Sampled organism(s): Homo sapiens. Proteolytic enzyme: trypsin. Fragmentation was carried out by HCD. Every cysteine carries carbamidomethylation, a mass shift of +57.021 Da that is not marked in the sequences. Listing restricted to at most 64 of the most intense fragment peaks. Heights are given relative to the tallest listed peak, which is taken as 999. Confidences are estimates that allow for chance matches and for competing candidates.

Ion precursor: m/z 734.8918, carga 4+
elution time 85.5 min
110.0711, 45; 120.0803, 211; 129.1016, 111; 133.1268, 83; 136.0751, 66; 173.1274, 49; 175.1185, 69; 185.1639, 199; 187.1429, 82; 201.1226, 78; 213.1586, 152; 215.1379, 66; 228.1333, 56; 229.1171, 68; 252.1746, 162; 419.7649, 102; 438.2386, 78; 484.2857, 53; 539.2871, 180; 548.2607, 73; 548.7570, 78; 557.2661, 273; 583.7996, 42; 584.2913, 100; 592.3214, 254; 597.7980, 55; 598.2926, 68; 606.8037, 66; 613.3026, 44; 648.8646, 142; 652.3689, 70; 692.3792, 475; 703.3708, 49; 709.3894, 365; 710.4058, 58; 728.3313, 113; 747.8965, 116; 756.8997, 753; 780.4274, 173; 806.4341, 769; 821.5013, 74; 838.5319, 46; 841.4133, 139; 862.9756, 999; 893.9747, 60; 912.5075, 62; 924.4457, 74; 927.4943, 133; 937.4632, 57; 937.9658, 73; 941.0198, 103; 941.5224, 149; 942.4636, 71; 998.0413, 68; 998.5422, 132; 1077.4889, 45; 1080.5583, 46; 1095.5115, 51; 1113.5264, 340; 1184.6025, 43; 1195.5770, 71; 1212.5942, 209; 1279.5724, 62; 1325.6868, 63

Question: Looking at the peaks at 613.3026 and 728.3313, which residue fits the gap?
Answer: The observed gap, 115.0287, agrees with the residue mass of aspartate (D), 115.0269.

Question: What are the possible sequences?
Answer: TLNHFDLTNGVLVESLSEEPLPSLRR
ID confidence: 99%
Alternatives: -

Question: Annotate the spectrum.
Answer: y1+ +R (175.12), y7++ (419.76), y8++ +E (484.29), y10++ +SE (592.32), y11++ +L (648.86), y12++ +S (692.38), y13++ +E (756.90), y14++ +V (806.43), y15++ +L (862.98), y16++ +V (912.51), y17++ +G (941.02), y18++ +N (998.04), b2+ +TL (215.14), b5+ +NHF (613.30), b6+ +D (728.33), b7+ +L (841.41), b8+ +T (942.46), b10+ +NG (1113.53), b10++ (557.27), b11+ +V (1212.59), b11++ (606.80), b12+ +L (1325.69), y7-NH3+ (821.50), y13-H2O++ (747.90), b8-H2O+ (924.45), b10-H2O+ (1095.51), b10-H2O++ (548.26), b10-NH3++ (548.76), b11-NH3+ (1195.58), b11-H2O++ (597.80), b11-NH3++ (598.29), a2+ (187.14), a11+ (1184.60), SL-CO internal (173.13), VL-CO internal (185.16), SL internal (201.12), VL internal (213.16), LN internal (228.13), DL internal (229.12), imm(H) (110.07), imm(F) (120.08), y17++ M+1 (941.52), y18++ M+1 (998.54)

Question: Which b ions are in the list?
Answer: b2, b5, b6, b7, b8, b10, b11 and b12.